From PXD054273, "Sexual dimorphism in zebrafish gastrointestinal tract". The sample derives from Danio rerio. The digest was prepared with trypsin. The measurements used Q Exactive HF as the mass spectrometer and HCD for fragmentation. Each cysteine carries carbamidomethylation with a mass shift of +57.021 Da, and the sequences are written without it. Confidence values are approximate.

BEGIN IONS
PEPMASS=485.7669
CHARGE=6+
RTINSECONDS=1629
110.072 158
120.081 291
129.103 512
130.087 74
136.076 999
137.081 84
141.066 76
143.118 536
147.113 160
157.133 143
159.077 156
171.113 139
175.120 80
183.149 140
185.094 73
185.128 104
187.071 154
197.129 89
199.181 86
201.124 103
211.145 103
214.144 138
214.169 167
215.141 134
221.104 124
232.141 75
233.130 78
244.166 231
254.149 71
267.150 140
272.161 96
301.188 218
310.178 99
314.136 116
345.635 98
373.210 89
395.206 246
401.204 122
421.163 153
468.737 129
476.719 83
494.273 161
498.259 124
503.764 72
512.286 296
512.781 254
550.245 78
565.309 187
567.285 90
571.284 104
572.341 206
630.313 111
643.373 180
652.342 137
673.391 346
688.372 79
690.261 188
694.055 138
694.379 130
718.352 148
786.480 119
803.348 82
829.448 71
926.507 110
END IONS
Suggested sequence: LASEPYGITTAHHLGKPLPPNNQTKPK (confidence 90%)
PTMs: none
Chemical formula: C131H209N37O38
Calculated mass: 2908.5559 Da
Precursor mass error: +0.6 ppm
Cleavages seen: 10 of 26
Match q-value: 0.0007
Protein's organism: Danio rerio
Neutral mass: 2908.558 Da
Residues whose order the peaks leave open: L1-A2, Y6-L18, Q23-K25
Marked peaks: imm H (110.072); y1-H2O (129.103); y1-NH3 (130.087); imm Y (136.076); imm Y isotope (137.081); y1 (147.113); a2 (157.133); b2 (185.128); y2 (244.166); b3-H2O (254.149); b3 (272.161); y5^2 (301.188); int(SEP) (314.136); a4 (373.210); b4 (401.204); b5 (498.259); y9^2 (512.286); b20^3 (694.379); y7 (829.448); y8 (926.507)